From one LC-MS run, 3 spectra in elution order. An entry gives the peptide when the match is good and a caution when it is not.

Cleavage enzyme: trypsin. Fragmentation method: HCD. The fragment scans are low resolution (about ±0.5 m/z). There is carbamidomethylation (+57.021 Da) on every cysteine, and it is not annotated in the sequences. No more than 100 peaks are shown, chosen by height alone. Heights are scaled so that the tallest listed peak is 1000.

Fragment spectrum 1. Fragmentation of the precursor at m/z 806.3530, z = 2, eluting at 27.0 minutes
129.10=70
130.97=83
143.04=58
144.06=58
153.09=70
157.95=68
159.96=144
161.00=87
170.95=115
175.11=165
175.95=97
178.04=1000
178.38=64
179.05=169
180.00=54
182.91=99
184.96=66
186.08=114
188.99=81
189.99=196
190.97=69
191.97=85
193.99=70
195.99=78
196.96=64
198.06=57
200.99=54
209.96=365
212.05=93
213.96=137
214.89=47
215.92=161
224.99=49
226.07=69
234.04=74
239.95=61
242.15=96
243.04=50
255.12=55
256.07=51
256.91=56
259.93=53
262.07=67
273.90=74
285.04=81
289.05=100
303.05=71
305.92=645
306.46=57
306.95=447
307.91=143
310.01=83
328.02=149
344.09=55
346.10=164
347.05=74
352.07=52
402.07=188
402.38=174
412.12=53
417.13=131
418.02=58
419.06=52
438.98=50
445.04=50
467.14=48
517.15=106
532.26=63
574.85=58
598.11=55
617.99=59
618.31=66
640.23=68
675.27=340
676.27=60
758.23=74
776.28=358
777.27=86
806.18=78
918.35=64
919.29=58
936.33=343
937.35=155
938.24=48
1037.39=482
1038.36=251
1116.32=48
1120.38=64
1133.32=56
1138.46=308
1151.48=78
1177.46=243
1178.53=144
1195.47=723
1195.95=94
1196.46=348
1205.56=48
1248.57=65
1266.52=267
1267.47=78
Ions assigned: y11 1195.47; y9 1037.39; y7 776.28; y8 936.33; y6 675.27; y10 1138.46; y12 1266.52; y9 13C 1038.36; y11-H2O 1177.46; y3 402.07; y1 175.11; b3 346.10; b9 937.35; b3-H2O 328.02; y11-H2O 13C 1178.53; b2-H2O 213.96; b4 417.13; y4 517.15; y2 289.05; y7 13C 777.27; b1 130.97; y12 13C 1267.47; y7-H2O 758.23; y1-NH3 157.95; y5 618.31; y12-H2O 1248.57; y10-H2O 1120.38; y8-H2O 918.35; b7 676.27; b9 13C 938.24
Candidate sequences: {"(carb)-STNAGTTCTGTDLNR": "85%"}
Cleavages seen: 13 of 14
Order not fixed by the main ion series: T2-N3

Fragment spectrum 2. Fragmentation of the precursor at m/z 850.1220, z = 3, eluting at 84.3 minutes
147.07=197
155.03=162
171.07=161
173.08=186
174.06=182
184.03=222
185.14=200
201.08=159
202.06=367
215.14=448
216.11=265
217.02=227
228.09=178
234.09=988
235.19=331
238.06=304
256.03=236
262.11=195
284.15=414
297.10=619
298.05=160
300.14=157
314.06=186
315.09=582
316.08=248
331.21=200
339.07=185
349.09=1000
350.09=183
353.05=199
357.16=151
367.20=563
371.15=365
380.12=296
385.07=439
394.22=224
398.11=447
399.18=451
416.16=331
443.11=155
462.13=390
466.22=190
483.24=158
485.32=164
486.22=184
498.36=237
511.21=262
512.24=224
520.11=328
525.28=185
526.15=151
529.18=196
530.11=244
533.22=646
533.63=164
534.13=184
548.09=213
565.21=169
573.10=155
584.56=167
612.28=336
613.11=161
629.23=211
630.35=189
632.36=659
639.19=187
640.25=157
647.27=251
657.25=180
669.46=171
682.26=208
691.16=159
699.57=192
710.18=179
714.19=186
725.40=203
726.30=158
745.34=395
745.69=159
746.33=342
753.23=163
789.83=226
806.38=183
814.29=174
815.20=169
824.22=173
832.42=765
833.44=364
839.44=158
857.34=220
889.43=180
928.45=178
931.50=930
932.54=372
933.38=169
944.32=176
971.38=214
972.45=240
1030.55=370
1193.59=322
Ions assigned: y3 349.09; y2 234.09; y9 931.50; y8 832.42; y6 632.36; y5 533.22; b3-H2O 297.10; b3 315.09; b4-H2O 398.11; y7 745.34; y4 462.13; y9 13C 932.54; y10 1030.55; b2 202.06; y8 13C 833.44; b6-H2O 612.28; b4 416.16; y11 1193.59; b5-H2O 511.21; y15(2+) 789.83; b2-H2O 184.03; b8 857.34; b9 971.38; y1 147.07; b5 529.18; y9(2+) 466.22; y3 13C 350.09; b13-H2O(2+) 669.46; b6-H2O 13C 613.11; b8-H2O 839.44
Candidate sequences: {"NSITLTNLNPGTEYVVSIVALN(deam)SK": "98%"}
Cleavages seen: 17 of 23
Order not fixed by the main ion series: N1-S2, T6-L8, P10-E13

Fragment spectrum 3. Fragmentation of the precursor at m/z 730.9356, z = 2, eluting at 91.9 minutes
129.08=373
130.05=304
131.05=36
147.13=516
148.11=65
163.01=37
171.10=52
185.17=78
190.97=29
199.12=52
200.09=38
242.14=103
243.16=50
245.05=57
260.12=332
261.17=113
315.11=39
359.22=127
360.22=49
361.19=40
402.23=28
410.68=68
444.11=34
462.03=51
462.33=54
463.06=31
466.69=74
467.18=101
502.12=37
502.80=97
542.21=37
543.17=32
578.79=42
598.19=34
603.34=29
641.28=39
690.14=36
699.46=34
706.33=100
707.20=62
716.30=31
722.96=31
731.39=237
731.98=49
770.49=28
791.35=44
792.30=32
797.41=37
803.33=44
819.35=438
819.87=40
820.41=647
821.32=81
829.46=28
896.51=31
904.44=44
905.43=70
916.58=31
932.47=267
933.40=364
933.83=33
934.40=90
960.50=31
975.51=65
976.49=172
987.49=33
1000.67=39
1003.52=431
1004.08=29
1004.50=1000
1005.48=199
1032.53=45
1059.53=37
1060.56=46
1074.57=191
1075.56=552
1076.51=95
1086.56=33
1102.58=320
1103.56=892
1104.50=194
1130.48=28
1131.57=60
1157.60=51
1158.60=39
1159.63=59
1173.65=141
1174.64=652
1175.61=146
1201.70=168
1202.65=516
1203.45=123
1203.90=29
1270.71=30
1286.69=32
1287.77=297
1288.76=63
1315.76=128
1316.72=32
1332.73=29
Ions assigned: y1 147.13; b6 819.35; b8 1003.52; y1-H2O 129.08; y2 260.12; b9 1102.58; b7 932.47; a9 1074.57; b10 1201.70; a10 1173.65; y3 359.22; y2-H2O 242.14; b5 706.33; a8 975.51; b3 462.33; a1 163.01; b4-NH3 542.21; b3-H2O 444.11; a11 1286.69; y11 1270.71; b1 190.97
Candidate sequences: {"(carb)-FDRPFLIAVVLK": "75%"}